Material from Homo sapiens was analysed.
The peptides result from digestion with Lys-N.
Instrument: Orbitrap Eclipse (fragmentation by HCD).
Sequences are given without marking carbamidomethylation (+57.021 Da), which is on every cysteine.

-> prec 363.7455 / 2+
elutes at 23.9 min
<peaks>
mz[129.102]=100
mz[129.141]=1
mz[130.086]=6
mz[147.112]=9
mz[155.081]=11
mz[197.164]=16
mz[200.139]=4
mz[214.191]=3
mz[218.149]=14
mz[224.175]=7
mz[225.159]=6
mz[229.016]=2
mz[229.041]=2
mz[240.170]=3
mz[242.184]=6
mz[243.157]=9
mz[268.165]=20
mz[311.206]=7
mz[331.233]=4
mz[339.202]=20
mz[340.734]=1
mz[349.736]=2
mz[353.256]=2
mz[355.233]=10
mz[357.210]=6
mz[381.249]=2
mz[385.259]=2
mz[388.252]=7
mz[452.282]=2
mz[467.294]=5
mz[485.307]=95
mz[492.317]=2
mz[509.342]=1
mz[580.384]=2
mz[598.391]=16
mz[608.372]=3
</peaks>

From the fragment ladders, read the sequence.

The precursor, m/z 363.7455 with charge state 2+, has neutral mass 725.476 Da.

y series, read from the C-terminus, starting from water plus a proton (19.018):
y1 147.112: +128.094 = K
y2 218.149: +71.037 = A
y3 331.233: +113.084 = L/I
y4 388.252: +57.019 = G
y5 485.307: +97.055 = P
y6 598.391: +113.084 = L/I
How far from the last y ion to MH+? 128.09 = K

For the b series, read from the N-terminus and start from a proton (1.007):
b2 242.184: +241.177 = a gap consistent with K + L/I
b 509.342: +267.158 = an open gap
b 580.384: +71.042 = A
MH+ - H2O - last b ion: 128.09 = K

This spectrum was matched to KLPGIAK, which has a computed mass of 725.480 Da. Caveat: nothing in these steps tells L from I.

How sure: 0.99
Interpreted peaks:
y1-H2O: 129.102
y5: 485.307
int PGIA: 339.202
int LPG: 268.165
y6: 598.391
y2: 218.149
int PG: 155.081
precursor-NH3 2+: 355.233
y5 2+: 243.157
y1: 147.112
y4: 388.252
b2-H2O: 224.175
b2: 242.184
y1-NH3: 130.086
b2-NH3: 225.159
y2-H2O: 200.139
y3: 331.233
a2: 214.191
b6: 580.384
b5-NH3: 492.317
int LPGI: 381.249
b5: 509.342